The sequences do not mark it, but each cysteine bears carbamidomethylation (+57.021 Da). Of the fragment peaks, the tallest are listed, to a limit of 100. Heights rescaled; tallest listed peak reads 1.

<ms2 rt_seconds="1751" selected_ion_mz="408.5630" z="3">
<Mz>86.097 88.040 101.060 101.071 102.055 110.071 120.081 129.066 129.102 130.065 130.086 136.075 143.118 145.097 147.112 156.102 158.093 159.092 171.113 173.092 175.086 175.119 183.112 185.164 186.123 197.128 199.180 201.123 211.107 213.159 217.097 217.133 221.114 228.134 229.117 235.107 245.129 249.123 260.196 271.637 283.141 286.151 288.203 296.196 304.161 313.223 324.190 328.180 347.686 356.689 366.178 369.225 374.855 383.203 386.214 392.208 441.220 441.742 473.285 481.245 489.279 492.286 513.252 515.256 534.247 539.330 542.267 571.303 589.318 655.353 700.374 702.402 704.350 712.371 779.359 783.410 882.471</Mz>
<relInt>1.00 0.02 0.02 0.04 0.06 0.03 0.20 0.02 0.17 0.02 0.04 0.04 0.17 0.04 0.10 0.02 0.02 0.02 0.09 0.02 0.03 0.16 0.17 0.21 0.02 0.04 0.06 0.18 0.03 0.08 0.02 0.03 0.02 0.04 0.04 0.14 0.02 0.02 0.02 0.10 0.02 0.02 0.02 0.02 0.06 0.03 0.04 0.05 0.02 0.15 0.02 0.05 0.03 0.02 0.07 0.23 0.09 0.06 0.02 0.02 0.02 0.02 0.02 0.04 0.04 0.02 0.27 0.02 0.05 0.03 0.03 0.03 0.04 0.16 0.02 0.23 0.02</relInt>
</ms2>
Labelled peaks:
mz,ion
175.119,y1
304.161,y2
441.220,y3
221.114,y3++
542.267,y4
271.637,y4++
655.353,y5
328.180,y5++
712.371,y6
356.689,y6++
783.410,y7
392.208,y7++
882.471,y8
441.742,y8++
229.117,b2
158.093,y1-NH3
286.151,y2-H2O
347.686,y6-H2O++
383.203,y7-H2O++
489.279,y9-H2O++
211.107,b2-H2O
324.190,b3-H2O
102.055,a1
201.123,a2
101.071,internal AG-CO
129.066,internal AG
143.118,internal VA-CO
171.113,internal VA
185.164,internal VI-CO
213.159,internal VI
228.134,internal VAG
86.097,imm(L/I)
110.071,imm(H)
Rank 1: EVIVAGITHER [99%]
Modifications: none
Calculated monoisotopic mass: 1222.6670 Da
Precursor error: +0.2 ppm
Explained intensity: 67%
Bond coverage: 9 of 10
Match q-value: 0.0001
From protein: E1 ubiquitin-activating enzyme (TGGT1_290290, S7UQ93)
Location: 187-197
Taxon: Toxoplasma gondii
Observed mass: 1222.667 Da

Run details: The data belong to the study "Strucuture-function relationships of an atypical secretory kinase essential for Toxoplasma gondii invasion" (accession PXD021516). Sample from Toxoplasma gondii GT1. Toxoplasma gondii tachyzoites with the rhoptry kinase RON13 knocked down were compared with parental parasites. RON4 was immunoprecipitated and analysed by mass spectrometry to study the RON complex. The study aims to show how RON13 affects phosphorylation and invasion. The proteins underwent trypsin digestion. Spectra were acquired on Q Exactive Plus.